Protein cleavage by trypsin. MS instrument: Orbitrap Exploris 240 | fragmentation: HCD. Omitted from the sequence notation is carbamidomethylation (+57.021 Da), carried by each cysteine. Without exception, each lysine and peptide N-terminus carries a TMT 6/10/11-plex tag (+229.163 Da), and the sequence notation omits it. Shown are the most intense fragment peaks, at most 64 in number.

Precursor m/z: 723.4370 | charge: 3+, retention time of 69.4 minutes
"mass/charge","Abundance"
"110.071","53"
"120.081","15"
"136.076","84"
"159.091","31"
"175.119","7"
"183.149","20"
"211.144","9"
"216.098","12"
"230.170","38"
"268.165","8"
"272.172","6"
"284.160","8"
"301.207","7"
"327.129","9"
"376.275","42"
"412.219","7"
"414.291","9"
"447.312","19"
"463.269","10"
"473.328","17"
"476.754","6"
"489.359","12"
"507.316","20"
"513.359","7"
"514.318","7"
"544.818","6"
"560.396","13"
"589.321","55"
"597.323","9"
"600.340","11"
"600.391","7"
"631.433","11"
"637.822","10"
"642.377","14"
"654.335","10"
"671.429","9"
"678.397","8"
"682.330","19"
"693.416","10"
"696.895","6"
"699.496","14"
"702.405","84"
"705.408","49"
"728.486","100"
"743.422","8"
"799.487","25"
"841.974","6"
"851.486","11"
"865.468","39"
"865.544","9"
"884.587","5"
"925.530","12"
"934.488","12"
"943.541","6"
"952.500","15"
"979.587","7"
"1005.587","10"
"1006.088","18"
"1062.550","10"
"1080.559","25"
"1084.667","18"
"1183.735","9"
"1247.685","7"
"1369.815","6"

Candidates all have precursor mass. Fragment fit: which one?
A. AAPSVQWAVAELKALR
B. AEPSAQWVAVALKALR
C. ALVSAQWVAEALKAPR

Best fit: C
Match counts for b and y ions: 4 for A, 2 for B and 13 for C.

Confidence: very strong
Ions assigned: 159.091 immonium W, 175.119 y1, 230.170 tag ion, 272.172 y2, 301.207 b1, 414.291 b2, 507.316 y7++, 513.359 b3, 600.391 b4, 671.429 b5, 799.487 b6, 884.587 y6, 1084.667 y8, 1183.735 y9, 1369.815 y10